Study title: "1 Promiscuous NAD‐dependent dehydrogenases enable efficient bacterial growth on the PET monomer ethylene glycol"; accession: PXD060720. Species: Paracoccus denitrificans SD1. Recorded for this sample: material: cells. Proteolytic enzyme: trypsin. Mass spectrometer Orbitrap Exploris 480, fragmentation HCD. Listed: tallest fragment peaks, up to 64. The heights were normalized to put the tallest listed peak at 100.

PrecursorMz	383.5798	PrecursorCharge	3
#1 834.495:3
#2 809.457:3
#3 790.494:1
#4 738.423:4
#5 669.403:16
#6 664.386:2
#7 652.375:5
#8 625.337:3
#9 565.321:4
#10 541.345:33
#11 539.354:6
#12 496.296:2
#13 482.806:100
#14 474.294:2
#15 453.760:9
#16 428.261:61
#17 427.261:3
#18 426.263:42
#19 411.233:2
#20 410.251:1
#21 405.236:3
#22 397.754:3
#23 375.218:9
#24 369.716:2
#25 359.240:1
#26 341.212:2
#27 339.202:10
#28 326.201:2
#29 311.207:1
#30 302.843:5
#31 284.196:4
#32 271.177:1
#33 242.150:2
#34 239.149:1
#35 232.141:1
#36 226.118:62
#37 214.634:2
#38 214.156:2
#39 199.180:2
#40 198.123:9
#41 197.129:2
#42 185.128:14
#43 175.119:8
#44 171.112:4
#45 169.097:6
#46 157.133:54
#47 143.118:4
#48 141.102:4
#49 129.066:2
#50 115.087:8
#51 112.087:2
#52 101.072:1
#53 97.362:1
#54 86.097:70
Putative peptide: AILGLVRPPGR (near certain)
Mods: none
Error: -1.2 ppm
Intensity explained: 54%
Protein match: ABC transporter related protein (Pden_1251, A1B1G2)
Location: 52-62
Organism: Paracoccus denitrificans
Measured neutral mass: 1147.718 Da
Order not shown by the fragments: V6-P9
Peak annotations:
#1 834.495:3 "y8-NH3"
#2 809.457:3 "?"
#3 790.494:1 "?"
#4 738.423:4 "?"
#5 669.403:16 "?"
#6 664.386:2 "y6-NH3"
#7 652.375:5 "?"
#8 625.337:3 "?"
#9 565.321:4 "y5-NH3"
#10 541.345:33 "?"
#11 539.354:6 "y10++"
#12 496.296:2 "?"
#13 482.806:100 "y9++"
#14 474.294:2 "y9-NH3++"
#15 453.760:9 "?"
#16 428.261:61 "?"
#17 427.261:3 "?"
#18 426.263:42 "y8++"
#19 411.233:2 "?"
#20 410.251:1 "?"
#21 405.236:3 "?"
#22 397.754:3 "y7++"
#23 375.218:9 "?"
#24 369.716:2 "?"
#25 359.240:1 "?"
#26 341.212:2 "y6++"
#27 339.202:10 "?"
#28 326.201:2 "?"
#29 311.207:1 "?"
#30 302.843:5 "?"
#31 284.196:4 "ILG internal"
#32 271.177:1 "?"
#33 242.150:2 "?"
#34 239.149:1 "?"
#35 232.141:1 "y2"
#36 226.118:62 "?"
#37 214.634:2 "?"
#38 214.156:2 "?"
#39 199.180:2 "?"
#40 198.123:9 "?"
#41 197.129:2 "?"
#42 185.128:14 "b2"
#43 175.119:8 "y1"
#44 171.112:4 "LG internal"
#45 169.097:6 "?"
#46 157.133:54 "a2"
#47 143.118:4 "LG-CO internal"
#48 141.102:4 "?"
#49 129.066:2 "?"
#50 115.087:8 "?"
#51 112.087:2 "imm(R-NH3)"
#52 101.072:1 "?"
#53 97.362:1 "?"
#54 86.097:70 "imm(L/I)"